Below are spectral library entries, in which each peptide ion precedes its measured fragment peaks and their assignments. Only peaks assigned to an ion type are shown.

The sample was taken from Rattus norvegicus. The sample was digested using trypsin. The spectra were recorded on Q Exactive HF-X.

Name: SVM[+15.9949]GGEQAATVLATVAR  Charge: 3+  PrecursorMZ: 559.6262
229.1300 9 y2-NH3
244.0900 4 internal GGE
246.1600 10 y2
247.1100 3 internal VM[+15.9949]
254.1500 4 internal ATV-H2O
272.1600 4 internal ATV
306.6900 4 y6-H2O^2+
334.1400 7 b3
345.2200 10 y3
372.1500 6 internal GGEQ
446.2700 42 y4
448.1800 3 b5
499.2900 6 y5-H2O
513.2300 3 b6-CH4SO
517.3100 95 y5
577.2300 9 b6
612.3700 7 y6-H2O
630.3900 100 y6
641.2900 4 b7-CH4SO
687.2800 3 b7-H2O
705.2800 15 b7
729.4600 27 y7
758.3100 10 b8-H2O
759.3000 5 b8-NH3
776.3200 12 b8
812.5000 4 y8-H2O
829.3400 3 b9-H2O
830.3500 4 b9-NH3
830.5100 40 y8
847.3500 4 b9
883.5300 8 y9-H2O
901.5400 11 y9
930.3900 12 b10-H2O
954.5700 5 y10-H2O
972.5800 5 y10
Probability: 0.99

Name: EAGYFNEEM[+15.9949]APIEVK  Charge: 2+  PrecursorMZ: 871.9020
201.0900 12 b2
240.1000 12 b3-H2O
246.1800 31 y2
258.1100 31 b3
292.1300 13 internal AGY
357.2100 29 y3-H2O
368.1600 6 internal GYF
375.2200 20 y3
391.1600 11 internal FNE
403.1600 36 b4-H2O
411.2200 11 internal APIE
421.1700 10 b4
488.3100 8 y4
585.3600 100 y5
656.4000 41 y6
739.4300 14 y7-CH4SO
793.3100 10 b7-H2O
803.4300 22 y7
932.4700 24 y8
997.5200 12 y9-CH4SO
1043.5100 9 y9-H2O
1061.5200 26 y9
1175.5601 39 y10
1258.6300 19 y11-CH4SO
1322.6300 26 y11
Probability: 0.99

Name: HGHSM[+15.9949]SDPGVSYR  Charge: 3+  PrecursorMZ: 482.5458
201.0900 6 b4-H2O^2+
210.0900 12 b4^2+
244.1300 1 internal GVS
251.1000 2 internal SY
254.1500 3 internal PGV
264.1100 2 internal GHS-H2O
274.6000 13 b5-H2O^2+
282.1200 2 internal GHS
283.6100 12 b5^2+
314.1400 25 b3-H2O
318.1200 9 b6-H2O^2+
321.1600 3 y2-NH3
327.1300 8 b6^2+
332.1500 12 b3
338.1800 4 y2
339.6800 26 y6^2+
375.6300 11 b7-H2O^2+
384.6400 25 b7^2+
401.1700 10 b4-H2O
408.1900 4 y3-NH3
419.1800 8 b4
425.2100 24 y3
437.1300 2 internal SM[+15.9949]SD
452.6700 1 b9-H2O^2+
461.6800 2 b9^2+
504.2400 1 internal PGVSY
524.2800 15 y4
564.2800 1 y5-NH3
566.2100 1 b5
581.3000 52 y5
635.2300 1 b6-H2O
660.3500 3 y6-H2O
661.3300 6 y6-NH3
678.3600 100 y6
704.2700 10 b7-CH4SO
750.2600 2 b7-H2O
768.2700 11 b7
793.3800 1 y7
858.3500 1 b9-CH4SO
880.4100 2 y8
922.3500 2 b9
Probability: 0.99